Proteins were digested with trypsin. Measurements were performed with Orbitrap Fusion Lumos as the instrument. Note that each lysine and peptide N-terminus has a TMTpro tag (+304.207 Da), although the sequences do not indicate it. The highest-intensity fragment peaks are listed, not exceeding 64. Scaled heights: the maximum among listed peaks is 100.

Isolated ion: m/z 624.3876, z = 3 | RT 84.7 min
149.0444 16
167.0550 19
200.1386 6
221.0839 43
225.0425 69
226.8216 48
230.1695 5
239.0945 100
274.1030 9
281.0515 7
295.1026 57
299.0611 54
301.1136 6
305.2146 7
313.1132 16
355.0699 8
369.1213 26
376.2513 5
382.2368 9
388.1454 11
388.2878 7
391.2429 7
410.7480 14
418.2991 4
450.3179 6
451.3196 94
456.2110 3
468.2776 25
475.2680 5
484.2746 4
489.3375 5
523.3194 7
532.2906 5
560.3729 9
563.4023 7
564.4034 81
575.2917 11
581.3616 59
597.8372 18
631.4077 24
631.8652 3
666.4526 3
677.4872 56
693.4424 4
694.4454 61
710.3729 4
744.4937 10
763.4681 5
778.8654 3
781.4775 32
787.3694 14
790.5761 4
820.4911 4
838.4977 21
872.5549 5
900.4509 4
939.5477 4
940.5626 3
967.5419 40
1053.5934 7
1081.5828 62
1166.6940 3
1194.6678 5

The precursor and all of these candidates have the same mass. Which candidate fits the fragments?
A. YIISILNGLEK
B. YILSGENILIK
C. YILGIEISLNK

Option B.

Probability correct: 99%
Peak identities: SGE internal (274.1030); GEN internal (301.1136); intact tag (305.2146); SGEN internal (388.1454); y1 (451.3196); b1 (468.2776); y2 (564.4034); b2 (581.3616); a3 (666.4526); y3 (677.4872); y10-H2O 2+ (693.4424); b3 (694.4454); b4-H2O (763.4681); b4 (781.4775); y4 (790.5761); b5-H2O (820.4911); b5 (838.4977); a6 (939.5477); b6 (967.5419); a7 (1053.5934); b7 (1081.5828); b8 (1194.6678)